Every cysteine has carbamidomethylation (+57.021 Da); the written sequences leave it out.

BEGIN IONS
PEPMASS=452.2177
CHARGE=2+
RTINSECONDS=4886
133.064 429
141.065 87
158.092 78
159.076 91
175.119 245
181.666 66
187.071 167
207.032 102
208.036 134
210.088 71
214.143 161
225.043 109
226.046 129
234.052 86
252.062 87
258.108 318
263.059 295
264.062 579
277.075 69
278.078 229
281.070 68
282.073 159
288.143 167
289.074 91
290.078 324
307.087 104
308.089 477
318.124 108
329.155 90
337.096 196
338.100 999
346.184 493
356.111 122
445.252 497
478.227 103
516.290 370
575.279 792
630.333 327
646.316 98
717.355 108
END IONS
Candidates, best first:
#1 DGTNAVGNR | 0.99
Modified residues: none | Mass error: +0.3 ppm | Cleavages seen: 5 of 8 | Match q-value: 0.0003 | Source protein: Protein RecA (recA, P9WHJ3) | Species: Mycobacterium tuberculosis | Order not shown by the fragments: D1-T3, G7-N8
Peak identities: 158.092 (y1-NH3), 175.119 (y1), 329.155 (y3-NH3), 346.184 (y3), 445.252 (y4), 516.290 (y5), 630.333 (y6)
Likely co-fragmented peptide: ADAAPTSDR [z=2] - 187.071 (b2), 258.108 (b3), 478.227 (y4), 575.279 (y5), 646.316 (y6), 717.355 (y7)

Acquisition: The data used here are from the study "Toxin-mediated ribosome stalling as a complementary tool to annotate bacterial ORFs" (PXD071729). The sample material stems from Mycobacterium tuberculosis H37Rv. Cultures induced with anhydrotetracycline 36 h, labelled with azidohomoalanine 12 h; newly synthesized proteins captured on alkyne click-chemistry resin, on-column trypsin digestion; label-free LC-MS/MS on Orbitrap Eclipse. Peptides were produced with trypsin as the protease. The instrument was Orbitrap Eclipse.